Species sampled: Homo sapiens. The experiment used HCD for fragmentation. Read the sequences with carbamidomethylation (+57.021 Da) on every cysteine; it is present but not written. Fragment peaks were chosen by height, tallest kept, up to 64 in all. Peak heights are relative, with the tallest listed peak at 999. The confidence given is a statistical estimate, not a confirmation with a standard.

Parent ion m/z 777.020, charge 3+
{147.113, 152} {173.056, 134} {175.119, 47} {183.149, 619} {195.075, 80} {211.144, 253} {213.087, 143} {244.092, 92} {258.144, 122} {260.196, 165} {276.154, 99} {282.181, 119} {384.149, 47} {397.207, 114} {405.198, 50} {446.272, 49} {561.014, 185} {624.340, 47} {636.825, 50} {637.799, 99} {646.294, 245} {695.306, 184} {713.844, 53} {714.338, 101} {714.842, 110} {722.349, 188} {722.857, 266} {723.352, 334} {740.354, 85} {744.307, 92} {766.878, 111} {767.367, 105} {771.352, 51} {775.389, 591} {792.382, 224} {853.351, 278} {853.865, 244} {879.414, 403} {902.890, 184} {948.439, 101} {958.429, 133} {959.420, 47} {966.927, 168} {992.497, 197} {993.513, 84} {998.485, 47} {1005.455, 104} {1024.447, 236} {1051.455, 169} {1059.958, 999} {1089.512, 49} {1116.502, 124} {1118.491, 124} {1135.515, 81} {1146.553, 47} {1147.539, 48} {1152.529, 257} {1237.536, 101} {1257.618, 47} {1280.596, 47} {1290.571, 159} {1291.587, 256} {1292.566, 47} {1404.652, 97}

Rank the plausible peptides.
* PIADQVSNDDRPEGSVEDEEK	very high, 99%

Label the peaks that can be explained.
147.113 y_1 | 183.149 a_2 | 211.144 b_2 | 244.092 int DQ | 258.144 y_2-H2O | 276.154 y_2 | 282.181 b_3 | 397.207 b_4 | 405.198 y_3 | 624.340 b_6 | 637.799 y_11++ | 646.294 b_12-NH3++ | 695.306 y_12++ | 744.307 y_13-NH3++ | 771.352 precursor-NH3+++ | 853.351 y_15++ | 902.890 y_16++ | 958.429 y_17-NH3++ | 966.927 y_17++ | 1024.447 y_18++ | 1051.455 y_19-NH3++ | 1059.958 y_19++ | 1116.502 y_20++ | 1118.491 y_10 | 1291.587 b_12-NH3